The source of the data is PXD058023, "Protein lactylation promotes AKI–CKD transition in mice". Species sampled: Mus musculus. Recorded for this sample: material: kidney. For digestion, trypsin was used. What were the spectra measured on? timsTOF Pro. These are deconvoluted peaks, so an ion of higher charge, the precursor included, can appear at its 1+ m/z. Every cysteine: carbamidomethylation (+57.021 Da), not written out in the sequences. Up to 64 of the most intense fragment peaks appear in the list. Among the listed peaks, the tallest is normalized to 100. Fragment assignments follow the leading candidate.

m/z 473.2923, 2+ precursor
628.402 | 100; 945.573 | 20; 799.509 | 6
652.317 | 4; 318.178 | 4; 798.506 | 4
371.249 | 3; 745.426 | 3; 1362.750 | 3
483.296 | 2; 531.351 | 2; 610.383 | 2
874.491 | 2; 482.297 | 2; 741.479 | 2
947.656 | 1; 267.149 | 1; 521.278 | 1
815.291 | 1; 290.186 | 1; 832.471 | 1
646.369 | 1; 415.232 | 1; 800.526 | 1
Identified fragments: 290.186 -> a_3; 318.178 -> b_3; 371.249 -> y_6^2; 415.232 -> b_4; 482.297 -> int PGLK[+86.0368]; 531.351 -> y_4; 628.402 -> y_5; 741.479 -> y_6; 798.506 -> y_7; 945.573 -> precursor
Peptide: FGIPGLK[+86.0368]K
How sure: strong
Calculated mass: 944.5695 Da; Precursor mass error: +0.6 ppm; Explained intensity: 82%; Cleavages seen: 4 of 7; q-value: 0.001; Protein match: 4-hydroxy-2-oxoglutarate aldolase, mitochondrial (Hoga1, Q9DCU9); Protein's organism: Mus musculus; Neutral mass: 944.570 Da